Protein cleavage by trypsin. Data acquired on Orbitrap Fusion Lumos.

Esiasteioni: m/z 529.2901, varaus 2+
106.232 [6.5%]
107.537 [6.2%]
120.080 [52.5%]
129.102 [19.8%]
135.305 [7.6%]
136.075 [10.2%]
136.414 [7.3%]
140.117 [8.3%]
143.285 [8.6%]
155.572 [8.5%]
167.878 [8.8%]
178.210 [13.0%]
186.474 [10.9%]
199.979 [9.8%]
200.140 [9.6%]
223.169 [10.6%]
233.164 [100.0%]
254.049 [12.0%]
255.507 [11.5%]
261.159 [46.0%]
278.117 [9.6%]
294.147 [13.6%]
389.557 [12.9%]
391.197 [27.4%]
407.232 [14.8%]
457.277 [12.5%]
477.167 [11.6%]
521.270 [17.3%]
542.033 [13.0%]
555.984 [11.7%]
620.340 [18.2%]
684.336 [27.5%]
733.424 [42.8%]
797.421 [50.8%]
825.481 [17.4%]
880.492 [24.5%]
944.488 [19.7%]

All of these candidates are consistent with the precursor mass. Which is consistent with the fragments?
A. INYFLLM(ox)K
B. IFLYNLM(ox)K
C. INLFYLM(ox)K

B. Matched b and y ion counts: 4 for A, 7 for B and 3 for C.

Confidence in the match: 99%
Ions assigned: a2 233.164, F immonium 120.080, y6 797.421, b2 261.159, y6-CH4SO 733.424, y5 684.336, internal LYN 391.197, y7-CH4SO 880.492, y1-H2O 129.102, y7 944.488, y5-CH4SO 620.340, y4 521.270, y3 407.232, y2 294.147, y4-CH4SO 457.277, Y immonium 136.075